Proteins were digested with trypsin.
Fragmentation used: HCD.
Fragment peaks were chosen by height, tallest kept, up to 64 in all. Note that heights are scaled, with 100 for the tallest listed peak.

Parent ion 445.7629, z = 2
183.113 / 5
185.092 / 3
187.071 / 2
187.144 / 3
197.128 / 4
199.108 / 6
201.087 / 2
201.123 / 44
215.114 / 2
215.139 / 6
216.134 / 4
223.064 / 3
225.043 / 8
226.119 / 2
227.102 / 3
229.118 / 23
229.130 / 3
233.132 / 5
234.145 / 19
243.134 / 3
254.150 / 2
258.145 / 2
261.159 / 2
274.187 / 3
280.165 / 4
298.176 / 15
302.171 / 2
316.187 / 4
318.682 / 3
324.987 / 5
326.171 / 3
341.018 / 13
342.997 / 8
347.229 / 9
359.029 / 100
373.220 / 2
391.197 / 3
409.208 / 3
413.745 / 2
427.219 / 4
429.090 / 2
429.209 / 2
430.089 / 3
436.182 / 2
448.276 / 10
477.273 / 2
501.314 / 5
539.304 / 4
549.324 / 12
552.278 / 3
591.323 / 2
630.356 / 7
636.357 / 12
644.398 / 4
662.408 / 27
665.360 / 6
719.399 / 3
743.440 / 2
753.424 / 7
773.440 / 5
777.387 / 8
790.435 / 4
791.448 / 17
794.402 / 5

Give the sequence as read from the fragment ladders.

Converting the precursor at m/z 445.7629 (2+) to neutral mass gives 889.511 Da.

y ladder (C-terminus first), start = water + proton (19.018):
y2 234.145: +215.127 = maybe K + S; order not shown
y3 347.229: +113.084 = L/I
y4 448.276: +101.047 = T
y5 549.324: +101.048 = T
y6 662.408: +113.084 = L/I
y7 791.448: +129.040 = E
Step from the last y ion to MH+: 99.07 = V

Together the steps give VELTTL(215.127 Da), with each open stretch written as its mass. Read L as L or I.

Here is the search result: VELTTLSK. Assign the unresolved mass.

- SK: calculated 215.127, observed 215.127
The peptide's calculated mass is 889.512 Da.

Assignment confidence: almost certain
Peaks accounted for:
201.123  a2
216.134  y2-H2O
229.118  b2
234.145  y2
298.176  internal LTT-H2O
302.171  internal TLS
316.187  internal LTT
347.229  y3
448.276  y4
549.324  y5
644.398  y6-H2O
662.408  y6
773.440  y7-H2O
791.448  y7